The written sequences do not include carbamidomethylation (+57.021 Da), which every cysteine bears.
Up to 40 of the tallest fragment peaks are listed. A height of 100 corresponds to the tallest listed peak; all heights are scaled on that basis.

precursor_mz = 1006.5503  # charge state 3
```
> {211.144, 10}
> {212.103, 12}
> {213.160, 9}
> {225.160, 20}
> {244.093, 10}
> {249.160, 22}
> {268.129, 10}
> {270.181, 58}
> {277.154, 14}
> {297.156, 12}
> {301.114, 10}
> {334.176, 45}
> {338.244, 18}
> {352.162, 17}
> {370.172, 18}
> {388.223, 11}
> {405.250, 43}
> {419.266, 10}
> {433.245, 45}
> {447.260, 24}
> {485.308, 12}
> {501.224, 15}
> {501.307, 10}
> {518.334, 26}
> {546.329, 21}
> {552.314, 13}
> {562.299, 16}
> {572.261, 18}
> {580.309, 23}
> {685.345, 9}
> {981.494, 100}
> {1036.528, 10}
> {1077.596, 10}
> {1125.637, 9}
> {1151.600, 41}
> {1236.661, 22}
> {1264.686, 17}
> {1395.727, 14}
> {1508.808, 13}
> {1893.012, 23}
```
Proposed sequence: VGLYIPGGSAPLPSTVLMLGIPAQIAGCHK (high, 90%)
PTMs: only the fixed ones
Formula: C137H225N35O37S2
Intensity explained: 76%
Backbone bonds with an ion: 12 of 29
From protein: Histidinol dehydrogenase (hisD, B6EJ88)
Protein positions: 124-153
Observed mass: 3016.629 Da
Stretches of unproven order: V1-L3, P6-L12, P13-V16, G20-I21, P22-Q24, G27-K30
Explained peaks:
internal IP 211.14
internal PGG 212.10
internal VL 213.16
internal LY-28 249.16
b3 270.18
internal LY 277.15
internal PAQ 297.16
internal GLY 334.18
internal PGGSA 370.17
a4 405.25
b4 433.25
internal GLYI 447.26
y4 501.22
a5 518.33
b5 546.33
y5 572.26
y6 685.35
y9 981.49
b12 1125.64
y11 1151.60
y25^2 1236.66
y12 1264.69
y13 1395.73
y14 1508.81
y18 1893.01

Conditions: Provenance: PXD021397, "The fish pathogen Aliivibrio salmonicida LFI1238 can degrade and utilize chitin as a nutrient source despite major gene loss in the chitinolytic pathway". The specimen is from Aliivibrio salmonicida LFI1238. Digestion was done with trypsin. Mass spectrometer Q Exactive, fragmentation HCD.